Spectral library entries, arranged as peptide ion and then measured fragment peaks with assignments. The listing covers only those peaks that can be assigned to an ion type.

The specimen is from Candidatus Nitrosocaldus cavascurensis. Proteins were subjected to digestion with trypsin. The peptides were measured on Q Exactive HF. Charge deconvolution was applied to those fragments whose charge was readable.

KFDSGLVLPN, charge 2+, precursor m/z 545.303
84.081  129 (imm K-NH3)
86.097  424 (imm L/I)
120.081  607 (imm F)
133.061  44 (y1)
143.118  40 (GL-CO internal)
171.112  21 (GL internal)
185.165  35 (LV-CO internal)
211.144  24 (LP internal)
212.103  22 (y2-H2O)
213.087  115 (y2-NH3)
213.159  42 (LV internal)
230.113  999 (y2)
343.197  51 (y3)
373.169  31 (DSGL internal)
391.196  30 (b3)
620.339  31 (a6)
648.333  94 (b6)
719.407  37 (a7)
729.389  25 (b7-H2O)
747.404  281 (b7)
832.492  64 (a8)
860.487  194 (b8)
Assignment confidence: secure